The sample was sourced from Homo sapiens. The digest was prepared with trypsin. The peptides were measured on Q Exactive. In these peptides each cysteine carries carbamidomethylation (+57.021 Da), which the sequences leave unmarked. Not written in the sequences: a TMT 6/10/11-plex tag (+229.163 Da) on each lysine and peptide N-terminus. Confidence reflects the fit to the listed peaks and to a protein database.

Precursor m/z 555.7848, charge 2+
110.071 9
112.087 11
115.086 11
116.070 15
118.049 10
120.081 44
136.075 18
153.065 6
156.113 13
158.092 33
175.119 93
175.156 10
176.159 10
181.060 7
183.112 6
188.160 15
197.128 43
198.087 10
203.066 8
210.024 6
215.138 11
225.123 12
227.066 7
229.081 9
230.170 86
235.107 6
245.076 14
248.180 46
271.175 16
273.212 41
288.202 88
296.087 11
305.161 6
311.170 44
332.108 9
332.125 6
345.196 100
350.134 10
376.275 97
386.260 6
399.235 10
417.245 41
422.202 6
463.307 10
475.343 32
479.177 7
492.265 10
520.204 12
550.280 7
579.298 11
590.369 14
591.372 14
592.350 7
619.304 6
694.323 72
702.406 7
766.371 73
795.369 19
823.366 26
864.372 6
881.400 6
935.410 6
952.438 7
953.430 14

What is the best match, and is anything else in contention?
N(+0.98)FSDEIR, confident

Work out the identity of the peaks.
112.087 → Imm-R-NH3
120.081 → Imm-F
158.092 → y1-NH3
175.119 → y1
203.066 → int(SD)
227.066 → int(DE-H2O)
230.170 → whole tag
235.107 → int(FS)
245.076 → int(DE)
271.175 → y2-NH3
288.202 → y2
332.108 → int(SDE)
332.125 → int(FSD-H2O)
345.196 → b1
350.134 → int(FSD)
399.235 → y3-H2O
417.245 → y3
479.177 → int(FSDE)
492.265 → b2
579.298 → b3
619.304 → y5
694.323 → b4
766.371 → y6
795.369 → a5
823.366 → b5

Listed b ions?
b1, b2, b3, b4 and b5.